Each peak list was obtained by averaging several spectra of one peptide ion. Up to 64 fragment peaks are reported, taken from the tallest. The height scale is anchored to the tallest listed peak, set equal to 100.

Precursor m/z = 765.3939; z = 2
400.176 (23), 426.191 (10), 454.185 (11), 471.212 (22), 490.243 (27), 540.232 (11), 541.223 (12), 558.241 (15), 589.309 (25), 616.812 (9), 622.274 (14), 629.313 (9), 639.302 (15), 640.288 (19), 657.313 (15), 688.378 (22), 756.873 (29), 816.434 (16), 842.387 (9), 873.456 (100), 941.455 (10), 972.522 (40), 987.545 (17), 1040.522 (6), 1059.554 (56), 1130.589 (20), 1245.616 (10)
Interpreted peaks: b4 = 400.176; b5-NH3 = 454.185; b5 = 471.212; y4 = 490.243; b6-H2O = 540.232; b6-NH3 = 541.223; b6 = 558.241; y5 = 589.309; a7 = 629.313; b7-H2O = 639.302; b7-NH3 = 640.288; b7 = 657.313; y6 = 688.378; parent-NH3 2+ = 756.873; y7 = 816.434; b9 = 842.387; y8 = 873.456; b10 = 941.455; y9 = 972.522; b11 = 1040.522; y10 = 1059.554; y11 = 1130.589; y12 = 1245.616
Interpretation: LGNDASVGQVVDVEK [99%]
Formula: C64H108N18O25 | Calculated monoisotopic mass: 1528.7733 Da | Share of listed intensity explained: 91% | Backbone bonds with an ion: 9 of 14 | Residues whose order the peaks leave open: L1-N3, D12-K15

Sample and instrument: Sample: Zea mays. Spectra were acquired by CID fragmentation.